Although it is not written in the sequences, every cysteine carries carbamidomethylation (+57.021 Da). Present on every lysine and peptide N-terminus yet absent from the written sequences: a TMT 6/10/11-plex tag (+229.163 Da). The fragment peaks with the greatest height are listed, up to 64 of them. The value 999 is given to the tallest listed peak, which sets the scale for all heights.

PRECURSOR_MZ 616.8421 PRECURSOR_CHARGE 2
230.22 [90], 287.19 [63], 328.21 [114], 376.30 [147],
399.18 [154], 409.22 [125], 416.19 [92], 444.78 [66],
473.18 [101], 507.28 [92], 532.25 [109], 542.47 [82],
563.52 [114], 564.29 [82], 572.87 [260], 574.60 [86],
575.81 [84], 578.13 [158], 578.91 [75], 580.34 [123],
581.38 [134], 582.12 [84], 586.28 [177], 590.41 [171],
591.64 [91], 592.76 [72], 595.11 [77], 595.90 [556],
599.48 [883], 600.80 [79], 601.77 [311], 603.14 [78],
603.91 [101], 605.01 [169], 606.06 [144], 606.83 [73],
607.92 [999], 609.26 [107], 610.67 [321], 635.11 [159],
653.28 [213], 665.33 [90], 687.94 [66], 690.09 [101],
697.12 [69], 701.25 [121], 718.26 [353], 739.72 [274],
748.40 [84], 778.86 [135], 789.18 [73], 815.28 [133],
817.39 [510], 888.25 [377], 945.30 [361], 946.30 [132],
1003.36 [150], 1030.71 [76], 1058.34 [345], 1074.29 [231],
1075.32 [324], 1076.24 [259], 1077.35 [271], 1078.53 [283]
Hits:
  GMNWVAGLR (99%)
Modifications: only the fixed ones
Theoretical neutral mass: 1231.6699 Da
Cleavages seen: 8 of 8
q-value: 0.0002
Protein match: tRNA (34-2'-O)-methyltransferase regulator WDR6 (Wdr6, Q99ME2)
Location: 612-620
Order not fixed by the main ion series: none
Annotation:
287.19,b1
416.19,y4
532.25,b3
607.92,p-H2O++
701.25,y6
718.26,b4
789.18,a5
815.28,y7
817.39,b5
888.25,b6
945.30,b7
1058.34,b8

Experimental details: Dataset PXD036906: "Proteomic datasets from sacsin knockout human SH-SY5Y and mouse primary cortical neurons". Sample from Mus musculus. Digested with trypsin. Fragment ions were generated by CID. Fragment masses are of low resolution, good to about 0.5 m/z.